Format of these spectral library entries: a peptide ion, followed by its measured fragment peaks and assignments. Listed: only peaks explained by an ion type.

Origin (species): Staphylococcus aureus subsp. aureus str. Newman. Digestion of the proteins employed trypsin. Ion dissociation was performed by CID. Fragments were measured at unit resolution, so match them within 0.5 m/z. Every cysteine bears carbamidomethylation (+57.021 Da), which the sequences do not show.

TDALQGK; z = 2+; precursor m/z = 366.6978
189.1 <11> [a2]
204.2 <6> [y2]
217.1 <34> [b2]
288.1 <10> [b3]
332.2 <14> [y3]
357.8 <55> [prec-H2O(2+)]
383.3 <3> [b4-H2O]
401.2 <4> [b4]
445.3 <20> [y4]
511.3 <3> [b5-H2O]
516.4 <100> [y5]
529.4 <4> [b5]
631.4 <11> [y6]
ID confidence: confident

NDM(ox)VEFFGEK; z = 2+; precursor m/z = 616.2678
230.1 <8> [b2]
314.1 <8> [y5(2+)]
333.2 <15> [y3]
359.2 <8> [b3-H2O]
360.1 <9> [b3-NH3]
377.0 <23> [b3]
448.2 <8> [a4]
476.2 <14> [b4]
480.3 <23> [y4]
501.7 <23> [y8(2+)]
559.3 <29> [y9(2+)]
605.2 <12> [b5]
607.2 <28> [prec-H2O(2+)]
627.4 <40> [y5]
738.5 <7> [y6-H2O]
752.4 <9> [b6]
756.4 <100> [y6]
855.5 <69> [y7]
882.5 <7> [b7-NH3]
899.4 <11> [b7]
1002.6 <29> [y8]
ID confidence: confident

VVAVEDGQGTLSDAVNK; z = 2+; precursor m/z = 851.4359
261.2 <11> [y2]
369.2 <14> [b4]
431.4 <16> [y4]
546.4 <21> [y5]
633.3 <67> [y6]
708.0 <12> [y14-H2O(2+)]
717.0 <33> [y14(2+)]
743.6 <38> [y15-H2O(2+)]
746.5 <29> [y7]
752.5 <50> [y15(2+)]
798.5 <42> [b8]
842.4 <18> [prec-H2O(2+)]
904.5 <100> [y9]
938.5 <12> [b10-H2O]
956.6 <11> [b10]
1032.7 <22> [y10]
1051.6 <23> [b11-H2O]
1069.7 <25> [b11]
1089.7 <54> [y11]
1204.7 <71> [y12]
1271.7 <10> [b13]
1315.7 <18> [y13-H2O]
1333.6 <76> [y13]
1342.8 <9> [b14]
1423.8 <13> [b15-H2O]
1432.8 <10> [y14]
1441.7 <33> [b15]
1503.9 <10> [y15]
1555.8 <11> [b16]
ID confidence: confident